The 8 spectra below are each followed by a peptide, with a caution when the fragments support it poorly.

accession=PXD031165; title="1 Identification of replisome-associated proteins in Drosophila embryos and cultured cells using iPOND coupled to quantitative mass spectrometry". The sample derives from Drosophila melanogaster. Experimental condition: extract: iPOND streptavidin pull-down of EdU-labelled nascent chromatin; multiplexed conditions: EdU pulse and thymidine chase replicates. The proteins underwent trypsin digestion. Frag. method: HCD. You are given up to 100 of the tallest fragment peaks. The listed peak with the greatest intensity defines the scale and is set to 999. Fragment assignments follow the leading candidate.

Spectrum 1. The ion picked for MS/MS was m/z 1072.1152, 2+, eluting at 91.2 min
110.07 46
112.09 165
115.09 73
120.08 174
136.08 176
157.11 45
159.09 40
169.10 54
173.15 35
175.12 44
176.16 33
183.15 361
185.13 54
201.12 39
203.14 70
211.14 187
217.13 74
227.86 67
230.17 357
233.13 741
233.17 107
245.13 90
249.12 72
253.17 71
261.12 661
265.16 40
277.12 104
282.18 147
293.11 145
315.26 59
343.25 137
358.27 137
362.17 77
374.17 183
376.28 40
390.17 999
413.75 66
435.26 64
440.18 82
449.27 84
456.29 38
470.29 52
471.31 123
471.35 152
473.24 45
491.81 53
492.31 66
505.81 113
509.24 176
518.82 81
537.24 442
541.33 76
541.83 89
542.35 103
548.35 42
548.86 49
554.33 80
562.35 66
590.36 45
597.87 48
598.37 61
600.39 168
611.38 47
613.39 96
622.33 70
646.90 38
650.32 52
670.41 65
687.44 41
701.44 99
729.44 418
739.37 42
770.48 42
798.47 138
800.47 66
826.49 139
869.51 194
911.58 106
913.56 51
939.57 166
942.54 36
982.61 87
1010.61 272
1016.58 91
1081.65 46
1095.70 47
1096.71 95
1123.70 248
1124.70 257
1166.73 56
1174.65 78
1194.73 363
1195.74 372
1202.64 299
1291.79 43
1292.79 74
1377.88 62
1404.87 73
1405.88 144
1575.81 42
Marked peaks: 203.14 -> y2, 739.37 -> y6, 471.35 -> b2, 600.39 -> b3, 729.44 -> b4, 826.49 -> b5, 939.57 -> b6, 1010.61 -> b7, 1123.70 -> b8, 562.35 -> b8^2, 1194.73 -> b9, 597.87 -> b9^2, 1291.79 -> b10, 1404.87 -> b11, 185.13 -> y2-18, 701.44 -> a4, 911.58 -> a6, 982.61 -> a7, 1095.70 -> a8, 1166.73 -> a9, 282.18 -> internal-PIA, 390.17 -> internal-PYE, 440.18 -> internal-YEF, 537.24 -> internal-PYEF, 650.32 -> internal-PYEFI, 120.08 -> immonium F, 136.08 -> immonium Y, 230.17 -> whole tag, 598.37 -> b9^2 iso1, 1124.70 -> b8 iso1, 1195.74 -> b9 iso1
Ranked matches: {"K(+229.16)LEEPIALAPIPYEFIA": "good, 95%"}
Elemental formula: C101[13C]4H164N19[15N]O27 | Monoisotopic mass: 2142.2179 Da | Share of listed intensity explained: 45% | Protein match: Large ribosomal subunit protein eL21 (RpL21, Q9V9M7) | Protein positions: 143-159

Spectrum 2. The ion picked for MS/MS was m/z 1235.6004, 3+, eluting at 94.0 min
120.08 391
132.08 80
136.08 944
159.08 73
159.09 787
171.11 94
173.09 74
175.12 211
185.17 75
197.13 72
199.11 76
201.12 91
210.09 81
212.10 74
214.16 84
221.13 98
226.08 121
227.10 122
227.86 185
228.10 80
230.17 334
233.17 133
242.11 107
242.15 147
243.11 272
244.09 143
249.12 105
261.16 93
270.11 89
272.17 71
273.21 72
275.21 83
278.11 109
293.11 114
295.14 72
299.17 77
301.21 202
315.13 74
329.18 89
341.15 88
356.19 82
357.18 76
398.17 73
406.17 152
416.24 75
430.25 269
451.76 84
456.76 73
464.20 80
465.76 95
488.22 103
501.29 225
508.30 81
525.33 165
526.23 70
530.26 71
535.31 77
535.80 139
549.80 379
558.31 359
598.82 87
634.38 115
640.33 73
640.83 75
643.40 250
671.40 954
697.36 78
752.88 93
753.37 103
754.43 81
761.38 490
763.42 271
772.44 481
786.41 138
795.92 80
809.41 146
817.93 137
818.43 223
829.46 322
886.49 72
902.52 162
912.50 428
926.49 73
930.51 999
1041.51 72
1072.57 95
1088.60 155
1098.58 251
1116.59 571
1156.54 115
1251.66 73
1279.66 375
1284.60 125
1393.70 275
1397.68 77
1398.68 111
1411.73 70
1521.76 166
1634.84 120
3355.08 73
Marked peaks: 175.12 -> y1, 272.17 -> y2, 525.33 -> y4, 598.82 -> y10^2, 786.41 -> y13^2, 535.31 -> b3, 634.38 -> b4, 763.42 -> b5, 926.49 -> b6, 1041.51 -> b7, 1156.54 -> b8, 1284.60 -> b9, 1397.68 -> b10, 508.30 -> y4-17, 120.08 -> immonium F, 136.08 -> immonium Y, 230.17 -> whole tag, 1398.68 -> b10 iso1
Ranked matches: {"(+229.16)-FASVEYDDQLYMTPQDFLDSVVEQEPRPR at M+1": "good, 90%"}
Elemental formula: C162[13C]4H248N39[15N]O54S | Monoisotopic mass: 3702.7715 Da | Share of listed intensity explained: 20% | Protein match: Mitochondrial calcium uptake 3, isoform D (MICU3, A0A0B4KHF1) | Protein positions: 107-135

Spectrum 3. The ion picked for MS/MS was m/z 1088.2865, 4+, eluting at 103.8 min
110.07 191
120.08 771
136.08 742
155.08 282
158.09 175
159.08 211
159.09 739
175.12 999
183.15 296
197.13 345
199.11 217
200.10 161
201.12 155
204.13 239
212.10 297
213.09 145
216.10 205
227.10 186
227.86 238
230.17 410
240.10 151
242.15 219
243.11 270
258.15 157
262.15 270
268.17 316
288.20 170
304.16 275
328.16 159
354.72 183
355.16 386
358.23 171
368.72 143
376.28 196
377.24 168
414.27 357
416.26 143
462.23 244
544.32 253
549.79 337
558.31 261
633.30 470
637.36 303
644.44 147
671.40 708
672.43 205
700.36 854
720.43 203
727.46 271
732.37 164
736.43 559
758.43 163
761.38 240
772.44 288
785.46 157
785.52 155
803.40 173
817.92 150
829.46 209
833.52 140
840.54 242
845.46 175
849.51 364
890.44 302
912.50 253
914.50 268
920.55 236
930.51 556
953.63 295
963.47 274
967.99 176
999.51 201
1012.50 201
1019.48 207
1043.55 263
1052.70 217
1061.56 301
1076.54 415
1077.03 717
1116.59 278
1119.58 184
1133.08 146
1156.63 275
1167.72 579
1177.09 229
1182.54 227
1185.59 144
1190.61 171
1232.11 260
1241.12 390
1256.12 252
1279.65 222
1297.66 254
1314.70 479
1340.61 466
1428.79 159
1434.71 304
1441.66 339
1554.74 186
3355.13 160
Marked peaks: 175.12 -> y1, 304.16 -> y2, 700.36 -> y6, 914.50 -> y8, 1061.56 -> y9, 1190.61 -> y10, 1256.12 -> y21^2, 377.24 -> b1, 637.36 -> b3, 736.43 -> b4, 849.51 -> b5, 920.55 -> b6, 158.09 -> y1-17, 1043.55 -> y9-18, 672.43 -> b4-64, 785.52 -> b5-64, 268.17 -> internal-LPG, 355.16 -> internal-PEQ, 120.08 -> immonium F, 136.08 -> immonium Y, 230.17 -> whole tag
Ranked matches: {"(+229.16)-FM(+15.99)LVLASNTPEQFDYAIN(+0.98)DRLDEMVEFTLPGLEER at M+1": "tentative, 55%", "(+229.16)-FM(+15.99)LVLASN(+0.98)TPEQFDYAINDRLDEMVEFTLPGLEER at M+1": "speculative, 25%", "(+229.16)-FM(+15.99)LVLASNTPEQ(+0.98)FDYAINDRLDEMVEFTLPGLEER at M+1": "speculative, 5%"}
Protein match: ATPase family AAA domain-containing protein 3A homolog (bor, Q9VEX6) | Protein positions: 453-487

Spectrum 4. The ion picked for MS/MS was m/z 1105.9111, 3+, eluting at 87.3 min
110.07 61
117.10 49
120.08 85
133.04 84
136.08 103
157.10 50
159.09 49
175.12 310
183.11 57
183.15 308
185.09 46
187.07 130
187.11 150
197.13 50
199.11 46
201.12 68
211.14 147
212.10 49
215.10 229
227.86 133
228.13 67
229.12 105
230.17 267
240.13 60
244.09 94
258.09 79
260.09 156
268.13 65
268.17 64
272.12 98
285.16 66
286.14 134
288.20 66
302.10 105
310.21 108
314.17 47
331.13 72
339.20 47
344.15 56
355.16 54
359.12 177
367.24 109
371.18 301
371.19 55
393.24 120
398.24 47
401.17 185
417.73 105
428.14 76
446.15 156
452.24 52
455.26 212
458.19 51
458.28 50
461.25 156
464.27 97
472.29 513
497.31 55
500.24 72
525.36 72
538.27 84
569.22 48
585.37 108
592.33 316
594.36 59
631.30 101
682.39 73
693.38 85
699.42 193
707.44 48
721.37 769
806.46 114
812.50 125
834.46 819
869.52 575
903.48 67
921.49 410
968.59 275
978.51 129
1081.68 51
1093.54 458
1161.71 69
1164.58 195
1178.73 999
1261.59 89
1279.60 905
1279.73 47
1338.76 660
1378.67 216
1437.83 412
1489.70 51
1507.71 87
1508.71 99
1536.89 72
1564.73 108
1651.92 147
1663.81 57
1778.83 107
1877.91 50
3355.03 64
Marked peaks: 175.12 -> y1, 288.20 -> y2, 472.29 -> y4, 585.37 -> y5, 699.42 -> y6, 812.50 -> y7, 869.52 -> y8, 968.59 -> y9, 1081.68 -> y10, 1178.73 -> y11, 1338.76 -> y12, 1437.83 -> y13, 1536.89 -> y14, 1651.92 -> y15, 393.24 -> b1, 464.27 -> b2, 592.33 -> b3, 721.37 -> b4, 834.46 -> b5, 921.49 -> b6, 978.51 -> b7, 1093.54 -> b8, 1164.58 -> b9, 1279.60 -> b10, 1378.67 -> b11, 1507.71 -> b12, 1564.73 -> b13, 1663.81 -> b14, 1778.83 -> b15, 1877.91 -> b16, 455.26 -> y4-17, 228.13 -> y4-17^2, 682.39 -> y6-17, 398.24 -> y7-17^2, 1161.71 -> y11-17, 903.48 -> b6-18, 1261.59 -> b10-18, 1489.70 -> b12-18, 693.38 -> a4, 806.46 -> a5, 157.10 -> internal-GV, 183.11 -> internal-LS-18, 183.15 -> internal-PI-28, 185.09 -> internal-PS, 187.07 -> internal-DA, 187.11 -> internal-DV-28, 201.12 -> internal-LS, 211.14 -> internal-PI, 215.10 -> internal-DV, 229.12 -> internal-VE, 244.09 -> internal-GDA, 258.09 -> internal-C(+57.02)P, 260.09 -> internal-SGD, 272.12 -> internal-GVD, 285.16 -> internal-GIN, 286.14 -> internal-ADV, 302.10 -> internal-DAD, 310.21 -> internal-PIV, 314.17 -> internal-VDV, 331.13 -> internal-SGDA, 344.15 -> internal-DVE, 359.12 -> internal-GDAD, 367.24 -> internal-PIVG, 371.18 -> internal-C(+57.02)PI, 371.19 -> internal-QEL, 401.17 -> internal-DADV, 594.36 -> internal-PIVGIN, 133.04 -> immonium C(cam), 136.08 -> immonium Y, 230.17 -> whole tag, 1508.71 -> b12 iso1
Ranked matches: {"(+229.16)-YAQELSGDADVEGVDVVC(+57.02)PIVGINLPSLR at M+1": "firm, 99%"}
Elemental formula: C142[13C]4H237N36[15N]O48S | Monoisotopic mass: 3313.7067 Da | Share of listed intensity explained: 87% | Protein match: LD45607p (CG31879, Q7KTG0) | Protein positions: 459-487

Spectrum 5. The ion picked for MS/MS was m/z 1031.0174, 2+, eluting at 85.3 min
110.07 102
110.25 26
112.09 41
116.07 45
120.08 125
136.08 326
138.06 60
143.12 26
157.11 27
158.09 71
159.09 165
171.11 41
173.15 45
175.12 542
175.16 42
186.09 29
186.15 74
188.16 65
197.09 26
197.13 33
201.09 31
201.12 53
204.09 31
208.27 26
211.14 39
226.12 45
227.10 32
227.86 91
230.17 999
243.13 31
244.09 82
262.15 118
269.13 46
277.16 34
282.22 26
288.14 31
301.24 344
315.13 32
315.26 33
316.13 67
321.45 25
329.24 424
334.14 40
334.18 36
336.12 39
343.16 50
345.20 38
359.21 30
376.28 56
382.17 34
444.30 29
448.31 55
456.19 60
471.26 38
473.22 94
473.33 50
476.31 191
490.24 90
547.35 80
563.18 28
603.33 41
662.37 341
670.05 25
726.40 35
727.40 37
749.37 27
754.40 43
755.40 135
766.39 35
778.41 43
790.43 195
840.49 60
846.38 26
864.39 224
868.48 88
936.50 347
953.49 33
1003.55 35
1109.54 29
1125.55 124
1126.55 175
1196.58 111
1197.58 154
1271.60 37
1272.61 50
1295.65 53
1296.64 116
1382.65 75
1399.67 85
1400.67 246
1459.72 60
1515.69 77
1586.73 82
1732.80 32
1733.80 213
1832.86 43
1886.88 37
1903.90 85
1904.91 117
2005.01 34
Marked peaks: 175.12 -> y1, 490.24 -> y3, 603.33 -> y4, 766.39 -> y5, 936.50 -> y7, 1271.60 -> y10, 1399.67 -> y11, 1732.80 -> y14, 329.24 -> b1, 476.31 -> b2, 547.35 -> b3, 662.37 -> b4, 790.43 -> b5, 953.49 -> b6, 1125.55 -> b8, 1196.58 -> b9, 1295.65 -> b10, 157.11 -> y1-18, 158.09 -> y1-17, 473.22 -> y3-17, 749.37 -> y5-17, 1382.65 -> y11-17, 301.24 -> a1, 448.31 -> a2, 143.12 -> internal-AV-28, 171.11 -> internal-AV, 244.09 -> internal-DQ, 277.16 -> internal-YL, 288.14 -> internal-WE-28, 315.13 -> internal-ADQ, 316.13 -> internal-WE, 334.14 -> internal-FAD, 334.18 -> internal-AVY, 336.12 -> internal-YGD, 343.16 -> internal-GDAV, 112.09 -> immonium R-17, 120.08 -> immonium F, 136.08 -> immonium Y, 159.09 -> immonium W, 230.17 -> whole tag, 1197.58 -> b9 iso1, 1272.61 -> y10 iso1
Ranked matches: {"(+229.16)-VFADQYGDAVYLWER": "firm, 99%"}
Elemental formula: C94[13C]4H138N21[15N]O27 | Monoisotopic mass: 2060.0206 Da | Share of listed intensity explained: 62% | Protein match: GM14617p (Mccc1, Q9V9T5) | Protein positions: 238-252 | Cleavage: one end was not made by the enzyme

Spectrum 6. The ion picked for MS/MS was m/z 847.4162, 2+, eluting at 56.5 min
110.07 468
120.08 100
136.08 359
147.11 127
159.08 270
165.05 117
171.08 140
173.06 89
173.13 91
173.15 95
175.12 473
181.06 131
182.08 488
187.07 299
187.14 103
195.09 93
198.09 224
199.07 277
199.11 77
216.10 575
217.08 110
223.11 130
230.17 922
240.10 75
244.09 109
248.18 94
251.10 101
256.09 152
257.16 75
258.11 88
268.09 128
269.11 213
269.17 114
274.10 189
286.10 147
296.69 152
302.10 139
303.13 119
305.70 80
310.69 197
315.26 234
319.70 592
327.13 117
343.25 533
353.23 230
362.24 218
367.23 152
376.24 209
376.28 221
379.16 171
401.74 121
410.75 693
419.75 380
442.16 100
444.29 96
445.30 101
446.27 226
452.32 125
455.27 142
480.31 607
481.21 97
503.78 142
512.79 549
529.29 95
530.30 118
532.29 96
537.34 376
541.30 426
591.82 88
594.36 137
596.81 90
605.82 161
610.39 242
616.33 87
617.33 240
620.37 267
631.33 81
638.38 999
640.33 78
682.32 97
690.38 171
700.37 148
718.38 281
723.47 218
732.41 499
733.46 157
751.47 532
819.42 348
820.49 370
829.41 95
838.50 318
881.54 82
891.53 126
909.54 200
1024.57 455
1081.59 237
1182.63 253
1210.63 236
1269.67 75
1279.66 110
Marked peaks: 182.08 -> y1, 269.11 -> y2, 343.25 -> b1, 480.31 -> b2, 537.34 -> b3, 638.38 -> b4, 751.47 -> b5, 838.50 -> b6, 909.54 -> b7, 455.27 -> b7^2, 1024.57 -> b8, 512.79 -> b8^2, 1081.59 -> b9, 541.30 -> b9^2, 1210.63 -> b10, 605.82 -> b10^2, 251.10 -> y2-18, 379.16 -> y3-18, 620.37 -> b4-18, 733.46 -> b5-18, 820.49 -> b6-18, 891.53 -> b7-18, 446.27 -> b7-18^2, 503.78 -> b8-18^2, 532.29 -> b9-18^2, 596.81 -> b10-18^2, 1279.66 -> b11-18, 640.33 -> b11-18^2, 315.26 -> a1, 452.32 -> a2, 610.39 -> a4, 723.47 -> a5, 881.54 -> a7, 1182.63 -> a10, 159.08 -> internal-GT, 173.06 -> internal-DG, 187.07 -> internal-AD, 195.09 -> internal-HG, 198.09 -> internal-SQ-18, 199.07 -> internal-ES-18, 216.10 -> internal-SQ, 217.08 -> internal-ES, 244.09 -> internal-ADG, 256.09 -> internal-SAD-18, 274.10 -> internal-SAD, 302.10 -> internal-DGE, 303.13 -> internal-SQS, 110.07 -> immonium H, 136.08 -> immonium Y, 230.17 -> whole tag
Ranked matches: {"(+229.16)-IHGTISADGESQSY": "firm, 99%"}
Elemental formula: C69[13C]4H113N18[15N]O27 | Monoisotopic mass: 1692.8158 Da | Share of listed intensity explained: 62% | Protein match: Uncharacterized protein, isoform C (Dmel\CG4230, M9PB41) | Protein positions: 175-188 | Cleavage: one end was not made by the enzyme

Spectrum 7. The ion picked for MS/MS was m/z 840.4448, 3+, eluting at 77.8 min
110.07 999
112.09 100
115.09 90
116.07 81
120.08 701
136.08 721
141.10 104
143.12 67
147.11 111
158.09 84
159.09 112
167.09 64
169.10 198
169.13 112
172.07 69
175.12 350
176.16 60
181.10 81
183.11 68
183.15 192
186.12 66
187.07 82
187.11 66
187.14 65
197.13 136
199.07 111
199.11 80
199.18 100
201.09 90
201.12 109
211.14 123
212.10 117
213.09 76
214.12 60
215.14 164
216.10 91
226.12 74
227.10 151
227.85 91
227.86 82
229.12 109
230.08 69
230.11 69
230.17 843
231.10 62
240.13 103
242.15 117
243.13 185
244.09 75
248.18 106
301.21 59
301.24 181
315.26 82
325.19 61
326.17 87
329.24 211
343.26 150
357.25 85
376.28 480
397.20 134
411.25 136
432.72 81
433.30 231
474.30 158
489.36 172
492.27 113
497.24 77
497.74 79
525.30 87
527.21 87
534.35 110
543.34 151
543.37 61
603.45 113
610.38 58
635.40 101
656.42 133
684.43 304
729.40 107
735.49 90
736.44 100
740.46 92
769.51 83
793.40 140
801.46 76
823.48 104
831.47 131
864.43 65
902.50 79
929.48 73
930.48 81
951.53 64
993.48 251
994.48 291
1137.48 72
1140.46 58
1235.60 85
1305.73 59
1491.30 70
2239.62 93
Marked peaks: 376.28 -> y1, 433.30 -> y2, 534.35 -> y3, 635.40 -> y4, 736.44 -> y5, 823.48 -> y6, 951.53 -> y7, 329.24 -> b1, 793.40 -> b5, 864.43 -> b6, 993.48 -> b7, 1235.60 -> b9, 729.40 -> b5-64, 929.48 -> b7-64, 301.24 -> a1, 120.08 -> immonium F, 230.17 -> whole tag, 930.48 -> b7-64 iso1, 994.48 -> b7 iso1
Ranked matches: {"(+229.16)-VTTM(+15.99)DAELEFAIQSTTTGK(+229.16) at M+2": "firm, 99%"}
Elemental formula: C103[13C]8H183N23[15N]2O38S | Monoisotopic mass: 2516.3086 Da | Share of listed intensity explained: 30%

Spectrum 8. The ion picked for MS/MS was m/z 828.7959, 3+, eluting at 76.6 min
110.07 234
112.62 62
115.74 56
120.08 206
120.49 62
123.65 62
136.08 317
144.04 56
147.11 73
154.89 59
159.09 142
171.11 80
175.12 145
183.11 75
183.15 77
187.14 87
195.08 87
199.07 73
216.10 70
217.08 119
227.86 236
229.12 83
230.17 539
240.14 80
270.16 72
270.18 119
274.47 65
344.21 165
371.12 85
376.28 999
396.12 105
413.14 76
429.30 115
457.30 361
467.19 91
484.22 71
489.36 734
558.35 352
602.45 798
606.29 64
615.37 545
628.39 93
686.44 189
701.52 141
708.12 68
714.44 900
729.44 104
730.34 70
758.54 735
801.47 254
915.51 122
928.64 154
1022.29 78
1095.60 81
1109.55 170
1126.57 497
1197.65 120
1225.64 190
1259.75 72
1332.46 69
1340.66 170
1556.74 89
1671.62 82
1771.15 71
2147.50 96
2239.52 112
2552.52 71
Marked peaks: 376.28 -> y1, 489.36 -> y2, 602.45 -> y3, 701.52 -> y4, 758.54 -> y5, 928.64 -> y7, 1259.75 -> y10, 344.21 -> b1, 457.30 -> b2, 558.35 -> b3, 615.37 -> b4, 714.44 -> b5, 801.47 -> b6, 915.51 -> b7, 1126.57 -> b10, 1225.64 -> b11, 1340.66 -> b12, 1556.74 -> b14, 1109.55 -> b10-17, 429.30 -> a2, 686.44 -> a5, 1197.65 -> a11, 171.11 -> internal-GL, 199.07 -> internal-DT-18, 217.08 -> internal-DT, 270.18 -> internal-LGV, 230.17 -> whole tag
Ranked matches: {"(+229.16)-NITGVSNN(-17.03)GGVDDTGLGVLIK(+229.16)": "fair, 70%"}